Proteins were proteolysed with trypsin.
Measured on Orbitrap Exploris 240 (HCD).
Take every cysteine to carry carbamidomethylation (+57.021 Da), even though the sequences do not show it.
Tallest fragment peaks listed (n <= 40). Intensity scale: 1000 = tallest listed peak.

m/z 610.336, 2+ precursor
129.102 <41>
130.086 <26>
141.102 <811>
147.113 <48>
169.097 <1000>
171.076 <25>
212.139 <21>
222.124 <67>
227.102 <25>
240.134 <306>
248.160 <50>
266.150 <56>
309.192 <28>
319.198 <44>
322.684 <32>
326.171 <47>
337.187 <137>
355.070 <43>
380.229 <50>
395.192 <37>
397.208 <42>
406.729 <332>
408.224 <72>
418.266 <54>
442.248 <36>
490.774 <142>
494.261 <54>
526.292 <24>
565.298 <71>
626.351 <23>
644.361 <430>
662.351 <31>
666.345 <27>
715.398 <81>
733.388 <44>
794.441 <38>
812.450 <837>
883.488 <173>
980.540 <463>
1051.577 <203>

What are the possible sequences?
{"APAPAPAPEVATK": "almost certain, 99%"}

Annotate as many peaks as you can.
y1 at 147.11, y2 at 248.16, y3 at 319.20, y4 at 418.27, y6 at 644.36, y6++ at 322.68, y7 at 715.40, y8 at 812.45, y8++ at 406.73, y9 at 883.49, y9++ at 442.25, y10 at 980.54, y10++ at 490.77, y11 at 1051.58, y11++ at 526.29, b2 at 169.10, b3 at 240.13, b4 at 337.19, b5 at 408.22, y1-H2O at 129.10, y1-NH3 at 130.09, y6-H2O at 626.35, y8-H2O at 794.44, b3-H2O at 222.12, a2 at 141.10, a3 at 212.14, a4 at 309.19, a5 at 380.23, int PE at 227.10, int PAP at 266.15, int PEV at 326.17, int PAPE at 395.19, int APEV at 397.21, int PAPEV at 494.26, int PAPEVA at 565.30

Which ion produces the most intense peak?
m/z 169.097, ion b2, the first 2 residues (AP), charge 1+.

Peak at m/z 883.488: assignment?
m/z 883.488 is identified as y9, representing the last 9 residues (APAPEVATK), charge 1+.

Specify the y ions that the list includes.
y1, y2, y3, y4, y6, y7, y8, y9, y10 and y11.

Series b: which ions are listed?
b2, b3, b4 and b5.